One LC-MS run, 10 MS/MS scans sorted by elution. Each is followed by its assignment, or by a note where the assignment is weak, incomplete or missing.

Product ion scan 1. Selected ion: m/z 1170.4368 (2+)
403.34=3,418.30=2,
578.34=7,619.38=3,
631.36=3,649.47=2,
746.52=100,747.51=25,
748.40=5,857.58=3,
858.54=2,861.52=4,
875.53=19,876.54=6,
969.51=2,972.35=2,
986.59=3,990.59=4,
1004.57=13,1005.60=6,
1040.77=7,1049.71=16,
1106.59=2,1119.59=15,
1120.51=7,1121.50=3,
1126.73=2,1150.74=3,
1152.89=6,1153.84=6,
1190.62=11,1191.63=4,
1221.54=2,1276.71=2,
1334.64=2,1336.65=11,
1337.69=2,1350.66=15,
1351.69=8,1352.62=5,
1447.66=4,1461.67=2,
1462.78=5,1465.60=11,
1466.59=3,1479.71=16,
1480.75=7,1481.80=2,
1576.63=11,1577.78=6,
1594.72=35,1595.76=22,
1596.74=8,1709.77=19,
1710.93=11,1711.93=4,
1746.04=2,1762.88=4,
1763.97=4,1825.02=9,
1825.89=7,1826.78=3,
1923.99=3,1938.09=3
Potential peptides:
1. LEC[+57.0215]IDN[+0.9840]DEC[+57.0215]ADEEPAC[+57.0215]EGGR 35%
Fragment assignments: 403.34 [b3]; 418.30 [y4]; 578.34 [y5]; 649.47 [y6]; 746.52 [y7]; 747.51 [y7 iso1]; 857.58 [y8-H2O]; 861.52 [b7]; 875.53 [y8]; 876.54 [y8 iso1]; 969.51 [y17²⁺]; 986.59 [y9-H2O]; 990.59 [b8]; 1004.57 [y9]; 1005.60 [y9 iso1]; 1049.71 [y18²⁺]; 1119.59 [y10]; 1120.51 [y10 iso1]; 1190.62 [y11]; 1191.63 [y11 iso1]; 1221.54 [b10]; 1336.65 [b11]; 1337.69 [b11 iso1]; 1350.66 [y12]; 1351.69 [y12 iso1]; 1447.66 [b12-H2O]; 1461.67 [y13-H2O]; 1465.60 [b12]; 1466.59 [b12 iso1]; 1479.71 [y13]; 1480.75 [y13 iso1]; 1576.63 [b13-H2O or y14-H2O]; 1594.72 [y14]; 1595.76 [y14 iso1]; 1709.77 [y15]; 1710.93 [y15 iso1]; 1762.88 [b15]; 1763.97 [b15 iso1]

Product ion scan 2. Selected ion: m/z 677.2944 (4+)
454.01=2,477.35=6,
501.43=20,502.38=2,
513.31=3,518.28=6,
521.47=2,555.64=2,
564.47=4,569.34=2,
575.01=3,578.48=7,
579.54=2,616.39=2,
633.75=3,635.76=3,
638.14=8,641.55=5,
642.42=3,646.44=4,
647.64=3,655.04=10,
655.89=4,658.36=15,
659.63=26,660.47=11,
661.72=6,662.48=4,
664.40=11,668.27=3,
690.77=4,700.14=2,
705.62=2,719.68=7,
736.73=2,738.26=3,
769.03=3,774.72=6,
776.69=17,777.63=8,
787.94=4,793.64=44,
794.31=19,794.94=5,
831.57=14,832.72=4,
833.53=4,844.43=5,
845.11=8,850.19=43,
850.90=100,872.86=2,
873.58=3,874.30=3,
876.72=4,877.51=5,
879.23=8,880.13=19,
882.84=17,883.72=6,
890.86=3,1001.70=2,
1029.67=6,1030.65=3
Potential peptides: not identified

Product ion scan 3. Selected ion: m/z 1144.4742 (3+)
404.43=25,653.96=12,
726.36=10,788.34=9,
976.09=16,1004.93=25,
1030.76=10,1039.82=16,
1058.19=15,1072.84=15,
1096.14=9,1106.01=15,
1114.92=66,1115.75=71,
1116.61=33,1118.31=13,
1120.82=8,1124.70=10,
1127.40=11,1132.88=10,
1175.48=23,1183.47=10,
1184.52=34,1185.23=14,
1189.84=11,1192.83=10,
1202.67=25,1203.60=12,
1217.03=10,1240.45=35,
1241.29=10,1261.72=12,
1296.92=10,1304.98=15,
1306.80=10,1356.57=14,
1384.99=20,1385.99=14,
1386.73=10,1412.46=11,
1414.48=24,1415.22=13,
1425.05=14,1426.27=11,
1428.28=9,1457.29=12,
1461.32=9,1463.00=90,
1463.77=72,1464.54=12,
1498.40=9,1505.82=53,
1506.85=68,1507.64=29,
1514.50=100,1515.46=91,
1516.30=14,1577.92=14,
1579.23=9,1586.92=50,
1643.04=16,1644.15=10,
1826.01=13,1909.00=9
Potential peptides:
1. C[+57.0215]VC[+57.0215]SPGYQLHPSQAYC[+57.0215]TDDN[+0.9840]EC[+57.0215]LRDPC[+57.0215]K 35%
2. C[+57.0215]VC[+57.0215]SPGYQ[+0.9840]LHPSQAYC[+57.0215]TDDNEC[+57.0215]LRDPC[+57.0215]K 25%
3. C[+57.0215]VC[+57.0215]SPGYQLHPSQAYC[+57.0215]TDDNEC[+57.0215]LRDPC[+57.0215]K as its M+1 isotope 20%
4. C[+57.0215]VC[+57.0215]SPGYQLHPSQ[+0.9840]AYC[+57.0215]TDDNEC[+57.0215]LRDPC[+57.0215]K 15%
Fragment assignments under the best match: 404.43 [y3]; 788.34 [y6]; 976.09 [y24³⁺]; 1058.19 [y17-H2O²⁺ or y26³⁺]; 1096.14 [b27³⁺]; 1115.75 [y18²⁺]; 1120.82 [b19²⁺]; 1192.83 [y9]; 1202.67 [b10]; 1203.60 [b10 iso1]; 1240.45 [y20²⁺]; 1304.98 [y21²⁺]; 1386.73 [b12]; 1457.29 [b24²⁺]; 1463.00 [y24²⁺]; 1505.82 [b25-H2O²⁺ or y12-H2O]; 1506.85 [y25²⁺]; 1514.50 [b25²⁺ or b13]; 1577.92 [y26-H2O²⁺]; 1586.92 [y26²⁺]; 1909.00 [b16]

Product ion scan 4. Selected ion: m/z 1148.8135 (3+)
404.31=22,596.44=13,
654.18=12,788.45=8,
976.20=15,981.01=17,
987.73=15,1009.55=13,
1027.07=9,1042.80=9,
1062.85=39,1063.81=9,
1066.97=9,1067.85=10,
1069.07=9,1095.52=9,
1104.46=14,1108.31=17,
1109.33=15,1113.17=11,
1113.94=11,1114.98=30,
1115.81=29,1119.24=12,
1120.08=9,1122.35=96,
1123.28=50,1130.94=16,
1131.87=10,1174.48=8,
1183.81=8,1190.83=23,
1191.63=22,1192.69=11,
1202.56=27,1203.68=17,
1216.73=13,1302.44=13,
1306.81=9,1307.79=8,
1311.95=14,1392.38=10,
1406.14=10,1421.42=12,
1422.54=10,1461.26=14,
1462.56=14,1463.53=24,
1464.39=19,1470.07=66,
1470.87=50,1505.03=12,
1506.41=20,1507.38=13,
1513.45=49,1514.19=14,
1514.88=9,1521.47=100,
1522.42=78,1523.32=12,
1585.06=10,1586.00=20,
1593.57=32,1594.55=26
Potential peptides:
1. C[+57.0215]VC[+57.0215]SPGYQLHPSQAYC[+71.0371]TDDNEC[+57.0215]LRDPC[+57.0215]K 65%
Fragment assignments: 404.31 [y3]; 596.44 [y9²⁺]; 788.45 [y6]; 1062.85 [y26³⁺]; 1113.17 [y18-H2O²⁺]; 1122.35 [y18²⁺]; 1190.83 [y19²⁺]; 1191.63 [y9]; 1192.69 [y9 iso1]; 1202.56 [b10]; 1203.68 [b10 iso1]; 1421.42 [y23²⁺]; 1470.07 [y24²⁺]; 1513.45 [y25²⁺]; 1514.88 [b13]; 1521.47 [b25²⁺]; 1593.57 [y26²⁺]

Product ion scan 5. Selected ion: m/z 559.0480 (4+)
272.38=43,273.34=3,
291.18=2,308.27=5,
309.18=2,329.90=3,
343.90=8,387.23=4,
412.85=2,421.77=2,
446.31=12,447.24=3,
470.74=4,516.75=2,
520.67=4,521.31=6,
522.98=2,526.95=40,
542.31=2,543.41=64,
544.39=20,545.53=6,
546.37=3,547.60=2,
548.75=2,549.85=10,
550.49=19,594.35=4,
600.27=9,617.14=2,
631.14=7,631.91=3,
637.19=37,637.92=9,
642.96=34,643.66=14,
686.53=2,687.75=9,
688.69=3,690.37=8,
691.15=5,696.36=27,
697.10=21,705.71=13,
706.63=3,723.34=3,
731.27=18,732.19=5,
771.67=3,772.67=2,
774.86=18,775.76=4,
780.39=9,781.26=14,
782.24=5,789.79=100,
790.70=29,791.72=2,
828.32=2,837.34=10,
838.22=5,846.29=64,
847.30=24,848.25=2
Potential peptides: unassigned

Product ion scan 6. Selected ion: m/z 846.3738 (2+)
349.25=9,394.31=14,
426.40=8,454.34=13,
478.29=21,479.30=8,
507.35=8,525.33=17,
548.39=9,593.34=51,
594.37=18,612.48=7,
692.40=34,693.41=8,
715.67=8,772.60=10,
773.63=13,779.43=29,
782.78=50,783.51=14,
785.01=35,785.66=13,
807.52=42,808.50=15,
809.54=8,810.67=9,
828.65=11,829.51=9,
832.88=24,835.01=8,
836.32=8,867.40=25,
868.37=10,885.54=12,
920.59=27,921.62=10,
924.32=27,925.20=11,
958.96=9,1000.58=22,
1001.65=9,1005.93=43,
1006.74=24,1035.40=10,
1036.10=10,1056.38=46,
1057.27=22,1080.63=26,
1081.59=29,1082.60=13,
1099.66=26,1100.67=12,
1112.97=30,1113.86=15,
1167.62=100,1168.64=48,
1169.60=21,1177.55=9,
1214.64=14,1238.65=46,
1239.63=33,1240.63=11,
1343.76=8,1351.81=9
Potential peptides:
1. AGPDLASC[+57.0215]LDVDEC[+71.0371]R 75%
Fragment assignments: 349.25 [y2]; 426.40 [a5]; 454.34 [b5]; 478.29 [y3]; 479.30 [y3 iso1]; 507.35 [b6-H2O]; 525.33 [b6]; 593.34 [y4]; 612.48 [b7]; 692.40 [y5]; 693.41 [y5 iso1]; 772.60 [b8]; 782.78 [y13²⁺]; 807.52 [y6]; 808.50 [y6 iso1]; 885.54 [b9]; 920.59 [y7]; 921.62 [y7 iso1]; 1000.58 [b10]; 1001.65 [b10 iso1]; 1080.63 [y8]; 1081.59 [b11-H2O]; 1082.60 [b11-H2O iso1]; 1099.66 [b11]; 1100.67 [b11 iso1]; 1167.62 [y9]; 1168.64 [y9 iso1]; 1214.64 [b12]; 1238.65 [y10]; 1239.63 [y10 iso1]; 1343.76 [b13]; 1351.81 [y11]

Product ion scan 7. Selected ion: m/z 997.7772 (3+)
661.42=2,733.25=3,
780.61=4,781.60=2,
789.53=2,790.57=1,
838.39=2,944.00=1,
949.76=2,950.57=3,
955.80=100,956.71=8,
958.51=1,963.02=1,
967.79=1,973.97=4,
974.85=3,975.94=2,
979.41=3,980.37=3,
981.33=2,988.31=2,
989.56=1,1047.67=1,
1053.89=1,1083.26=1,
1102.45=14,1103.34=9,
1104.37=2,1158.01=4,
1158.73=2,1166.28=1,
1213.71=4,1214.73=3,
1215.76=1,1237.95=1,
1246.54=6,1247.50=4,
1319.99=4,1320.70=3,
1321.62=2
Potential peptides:
1. GAPQFC[+57.0215]QPC[+57.0215]PC[+71.0371]PLPHLANFAESC[+57.0215]YR 35%
Fragment assignments: 1102.45 [y18²⁺]

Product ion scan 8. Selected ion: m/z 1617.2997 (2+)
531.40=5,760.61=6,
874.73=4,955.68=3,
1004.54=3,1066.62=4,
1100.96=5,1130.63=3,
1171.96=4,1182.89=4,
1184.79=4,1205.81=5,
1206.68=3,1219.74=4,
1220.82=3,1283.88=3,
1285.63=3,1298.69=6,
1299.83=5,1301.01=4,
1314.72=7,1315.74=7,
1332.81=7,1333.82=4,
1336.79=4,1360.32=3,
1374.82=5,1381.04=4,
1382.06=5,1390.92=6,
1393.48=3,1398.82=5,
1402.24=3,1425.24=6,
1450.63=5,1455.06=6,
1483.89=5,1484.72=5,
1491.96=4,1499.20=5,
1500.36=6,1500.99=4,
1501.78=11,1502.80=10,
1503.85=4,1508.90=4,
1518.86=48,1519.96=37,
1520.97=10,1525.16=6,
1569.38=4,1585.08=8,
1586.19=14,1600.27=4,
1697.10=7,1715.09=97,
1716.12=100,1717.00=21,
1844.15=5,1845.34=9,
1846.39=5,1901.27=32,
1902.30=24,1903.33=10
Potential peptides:
1. ANQAIQM[+15.9949]AC[+57.0215]QSLGEPGC[+57.0215]TQAQVLSAATIVAK as its M+1 isotope 85%
Fragment assignments: 531.40 [y5]; 760.61 [y8]; 955.68 [y10-NH3]; 1004.54 [b9]; 1100.96 [y11]; 1171.96 [y12]; 1219.74 [b11]; 1220.82 [b11 iso1]; 1314.72 [b12-H2O]; 1332.81 [b12]; 1333.82 [b12 iso1]; 1501.78 [b14-NH3]; 1502.80 [b14-NH3 iso1]; 1518.86 [b14]; 1519.96 [b14 iso1]; 1697.10 [y17-H2O]; 1715.09 [y17]; 1716.12 [y17 iso1]; 1844.15 [y18]; 1901.27 [y19]; 1902.30 [y19 iso1]

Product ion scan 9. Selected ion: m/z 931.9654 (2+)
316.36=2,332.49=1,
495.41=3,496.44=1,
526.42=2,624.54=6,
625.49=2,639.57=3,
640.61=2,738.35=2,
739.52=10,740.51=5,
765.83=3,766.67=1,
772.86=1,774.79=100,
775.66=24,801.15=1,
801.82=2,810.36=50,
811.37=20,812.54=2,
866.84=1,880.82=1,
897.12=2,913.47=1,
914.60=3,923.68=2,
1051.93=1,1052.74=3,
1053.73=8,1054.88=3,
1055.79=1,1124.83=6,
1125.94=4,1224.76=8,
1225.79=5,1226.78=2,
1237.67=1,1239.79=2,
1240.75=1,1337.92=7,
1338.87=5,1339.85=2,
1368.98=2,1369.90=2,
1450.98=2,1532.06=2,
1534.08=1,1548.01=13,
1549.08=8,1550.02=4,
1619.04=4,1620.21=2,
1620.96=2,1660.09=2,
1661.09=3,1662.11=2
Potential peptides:
1. DSLMRHAKGLDQDTFK as its M+1 isotope 55%
Fragment assignments: 1224.76 [b11]; 1225.79 [b11 iso1]; 1660.09 [y14]; 1661.09 [y14 iso1]

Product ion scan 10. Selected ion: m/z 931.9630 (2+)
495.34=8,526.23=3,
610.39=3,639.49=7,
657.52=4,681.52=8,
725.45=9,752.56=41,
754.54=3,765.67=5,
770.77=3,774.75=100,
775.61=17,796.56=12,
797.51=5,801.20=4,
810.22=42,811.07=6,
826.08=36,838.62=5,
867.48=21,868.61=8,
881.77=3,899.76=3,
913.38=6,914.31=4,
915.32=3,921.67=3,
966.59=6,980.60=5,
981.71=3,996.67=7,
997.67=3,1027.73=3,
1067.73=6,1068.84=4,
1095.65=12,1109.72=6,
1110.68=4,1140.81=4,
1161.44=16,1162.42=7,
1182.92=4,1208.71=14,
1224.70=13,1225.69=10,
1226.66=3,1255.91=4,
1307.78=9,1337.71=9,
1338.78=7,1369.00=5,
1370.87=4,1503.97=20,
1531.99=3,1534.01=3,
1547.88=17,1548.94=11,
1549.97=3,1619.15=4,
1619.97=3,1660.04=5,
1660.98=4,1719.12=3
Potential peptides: none found

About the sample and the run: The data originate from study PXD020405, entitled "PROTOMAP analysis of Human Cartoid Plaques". Species of origin: Homo sapiens. Sample details: material: carotid atherosclerotic plaque tissue; clinical group: carotid atherosclerosis; method: SDS-PAGE in-gel tryptic digest, label-free LC-MS/MS; fraction: gel band 2. Proteins were subjected to digestion with trypsin. Precursors were fragmented using CID. Fragment tolerance: 0.5 m/z.